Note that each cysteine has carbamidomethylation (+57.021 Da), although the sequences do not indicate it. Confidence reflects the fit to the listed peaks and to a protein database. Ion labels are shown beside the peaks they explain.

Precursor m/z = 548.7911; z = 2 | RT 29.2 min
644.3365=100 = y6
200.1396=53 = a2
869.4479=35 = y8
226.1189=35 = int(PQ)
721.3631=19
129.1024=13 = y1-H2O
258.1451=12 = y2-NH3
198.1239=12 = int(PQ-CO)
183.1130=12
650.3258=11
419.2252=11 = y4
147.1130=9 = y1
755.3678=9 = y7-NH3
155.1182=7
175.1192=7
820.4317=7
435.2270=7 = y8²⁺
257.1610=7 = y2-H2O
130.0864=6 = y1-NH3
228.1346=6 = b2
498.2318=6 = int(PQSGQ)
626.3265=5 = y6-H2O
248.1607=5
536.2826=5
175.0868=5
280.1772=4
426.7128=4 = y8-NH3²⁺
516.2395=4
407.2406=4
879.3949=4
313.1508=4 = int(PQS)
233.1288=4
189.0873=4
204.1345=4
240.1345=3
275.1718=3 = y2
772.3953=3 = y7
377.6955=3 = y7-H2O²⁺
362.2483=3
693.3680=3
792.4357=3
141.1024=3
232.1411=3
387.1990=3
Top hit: NLPQPQSGQK (confidence 0.99)
Calculated monoisotopic mass: 1095.5673 Da; Error: +0.3 ppm; Protein: Plexin-A3 (PLXNA3, P51805); Protein positions: 708-717; Protein's organism: Homo sapiens

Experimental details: Organism: Homo sapiens. The sample: clinical group: histologically normal; time: fetal; material: brain; extract: basic reversed-phase peptide fractionation; method: basic reversed-phase fractionation, LTQ Orbitrap Elite; fraction: 11. Peptides were produced with trypsin as the protease. The technique used to fragment the peptides was HCD.